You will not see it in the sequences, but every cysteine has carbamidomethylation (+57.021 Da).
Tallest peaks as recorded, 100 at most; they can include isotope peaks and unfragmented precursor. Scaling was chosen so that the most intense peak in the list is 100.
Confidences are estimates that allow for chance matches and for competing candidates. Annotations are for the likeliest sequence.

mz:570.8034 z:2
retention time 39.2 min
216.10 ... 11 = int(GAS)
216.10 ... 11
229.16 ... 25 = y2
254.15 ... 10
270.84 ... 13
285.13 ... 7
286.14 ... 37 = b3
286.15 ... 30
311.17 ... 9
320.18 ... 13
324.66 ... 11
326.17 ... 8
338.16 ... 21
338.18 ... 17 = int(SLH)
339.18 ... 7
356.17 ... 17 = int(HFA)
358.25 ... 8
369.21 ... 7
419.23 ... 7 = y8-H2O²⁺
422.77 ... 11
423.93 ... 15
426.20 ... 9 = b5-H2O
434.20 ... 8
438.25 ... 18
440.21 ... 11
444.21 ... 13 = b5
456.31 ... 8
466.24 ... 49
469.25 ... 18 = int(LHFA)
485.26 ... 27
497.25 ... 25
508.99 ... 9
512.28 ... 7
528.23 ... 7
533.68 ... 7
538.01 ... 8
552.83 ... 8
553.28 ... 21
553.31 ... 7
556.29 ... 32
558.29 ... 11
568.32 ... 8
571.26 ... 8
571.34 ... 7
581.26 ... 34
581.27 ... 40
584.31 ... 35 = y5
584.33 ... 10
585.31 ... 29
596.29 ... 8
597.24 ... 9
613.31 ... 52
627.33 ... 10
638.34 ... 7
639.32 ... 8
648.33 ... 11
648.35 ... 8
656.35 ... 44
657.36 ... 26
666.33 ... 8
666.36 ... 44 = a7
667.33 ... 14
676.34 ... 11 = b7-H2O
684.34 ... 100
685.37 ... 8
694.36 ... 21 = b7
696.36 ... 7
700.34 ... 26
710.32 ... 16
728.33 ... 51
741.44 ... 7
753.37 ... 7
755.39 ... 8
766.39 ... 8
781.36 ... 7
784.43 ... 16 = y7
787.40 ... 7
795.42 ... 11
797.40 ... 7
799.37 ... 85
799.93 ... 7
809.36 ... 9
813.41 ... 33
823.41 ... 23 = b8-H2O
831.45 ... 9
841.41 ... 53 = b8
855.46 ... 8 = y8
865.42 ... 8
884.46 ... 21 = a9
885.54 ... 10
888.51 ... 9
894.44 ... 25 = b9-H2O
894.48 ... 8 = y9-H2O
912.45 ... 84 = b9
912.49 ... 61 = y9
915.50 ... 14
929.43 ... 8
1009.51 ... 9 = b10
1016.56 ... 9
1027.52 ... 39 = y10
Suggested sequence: LDGASLHFAPL (99%)
Modified residues: none
Formula: C53H81N13O15
Calculated monoisotopic mass: 1139.5975 Da
Explained intensity: 33%
Backbone bonds with an ion: 10 of 10
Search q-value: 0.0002
From protein: Uridine phosphorylase (udp, P12758)
Position in protein: 116-126
Protein's organism: Escherichia coli
Peptide ends: one end was not made by the enzyme

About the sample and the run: Species listed for the study: Saccharomyces cerevisiae and Escherichia coli str. K-12 substr. W3110. Experimental condition: extract: newly synthesised protein eluate (amino acid-blocked streptavidin beads). The digest was prepared with trypsin. Instrument | Bruker Daltonics timsTOF series.